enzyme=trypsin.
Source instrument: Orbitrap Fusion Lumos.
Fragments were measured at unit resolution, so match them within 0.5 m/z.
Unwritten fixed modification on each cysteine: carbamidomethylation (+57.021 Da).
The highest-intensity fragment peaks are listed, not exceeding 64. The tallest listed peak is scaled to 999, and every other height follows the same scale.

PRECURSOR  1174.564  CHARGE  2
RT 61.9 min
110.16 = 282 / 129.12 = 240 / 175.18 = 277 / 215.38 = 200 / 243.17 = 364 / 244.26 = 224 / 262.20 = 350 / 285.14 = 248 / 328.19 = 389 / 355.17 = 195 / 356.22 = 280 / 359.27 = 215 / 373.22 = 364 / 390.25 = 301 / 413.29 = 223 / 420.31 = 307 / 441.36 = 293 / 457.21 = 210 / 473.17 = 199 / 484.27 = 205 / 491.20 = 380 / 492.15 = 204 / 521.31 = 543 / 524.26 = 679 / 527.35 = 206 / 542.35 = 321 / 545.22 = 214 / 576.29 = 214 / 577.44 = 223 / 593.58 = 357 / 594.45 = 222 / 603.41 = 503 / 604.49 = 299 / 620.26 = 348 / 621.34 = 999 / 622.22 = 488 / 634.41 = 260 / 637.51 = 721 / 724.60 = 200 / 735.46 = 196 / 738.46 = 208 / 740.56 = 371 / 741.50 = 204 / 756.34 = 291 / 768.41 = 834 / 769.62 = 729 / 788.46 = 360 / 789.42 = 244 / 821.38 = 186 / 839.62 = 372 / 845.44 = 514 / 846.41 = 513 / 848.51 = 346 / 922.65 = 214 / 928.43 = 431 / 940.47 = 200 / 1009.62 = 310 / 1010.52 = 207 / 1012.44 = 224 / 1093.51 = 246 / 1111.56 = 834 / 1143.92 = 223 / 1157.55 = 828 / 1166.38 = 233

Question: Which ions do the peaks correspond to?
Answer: 110.16 H immonium | 129.12 y1-18 | 243.17 b2 | 262.20 y2 | 328.19 a3 | 356.22 b3 | 390.25 y3 | 473.17 y4-18 | 484.27 b4 | 491.20 y4 | 603.41 b5-18 | 620.26 y5 | 621.34 b5 | 622.22 b5+i | 768.41 b6 | 788.46 y7 | 845.44 y8 | 848.51 b7-17

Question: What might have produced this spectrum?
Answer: ELLQHFPQM(ox)TVYGPAETQDK
Confidence: almost certain, 99%